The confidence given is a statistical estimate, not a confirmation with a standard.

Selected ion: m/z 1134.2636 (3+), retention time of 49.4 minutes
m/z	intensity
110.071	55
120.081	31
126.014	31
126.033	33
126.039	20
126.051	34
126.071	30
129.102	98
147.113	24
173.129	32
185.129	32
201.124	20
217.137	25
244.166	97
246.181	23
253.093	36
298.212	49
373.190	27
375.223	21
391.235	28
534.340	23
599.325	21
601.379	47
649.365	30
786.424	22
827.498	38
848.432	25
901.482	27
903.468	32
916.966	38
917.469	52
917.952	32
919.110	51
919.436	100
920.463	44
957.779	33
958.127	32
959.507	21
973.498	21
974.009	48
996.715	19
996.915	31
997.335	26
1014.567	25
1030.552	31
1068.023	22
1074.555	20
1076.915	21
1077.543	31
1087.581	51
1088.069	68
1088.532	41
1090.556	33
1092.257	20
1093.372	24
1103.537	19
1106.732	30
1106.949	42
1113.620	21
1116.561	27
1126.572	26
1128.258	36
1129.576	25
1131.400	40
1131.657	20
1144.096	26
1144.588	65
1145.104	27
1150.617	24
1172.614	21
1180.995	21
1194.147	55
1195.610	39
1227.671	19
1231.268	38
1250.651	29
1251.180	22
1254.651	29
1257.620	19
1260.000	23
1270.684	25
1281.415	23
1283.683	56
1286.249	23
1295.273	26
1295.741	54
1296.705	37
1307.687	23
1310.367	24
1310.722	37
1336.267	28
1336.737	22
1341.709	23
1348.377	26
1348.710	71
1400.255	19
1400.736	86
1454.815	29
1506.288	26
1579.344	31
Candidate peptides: unknown

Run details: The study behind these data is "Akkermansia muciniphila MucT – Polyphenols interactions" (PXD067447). Species: Akkermansia muciniphila ATCC BAA-835. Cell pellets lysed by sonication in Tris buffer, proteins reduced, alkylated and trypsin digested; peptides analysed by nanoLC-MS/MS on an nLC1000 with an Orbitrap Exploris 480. The peptides result from digestion with trypsin. Measured on Orbitrap Exploris 480 (HCD).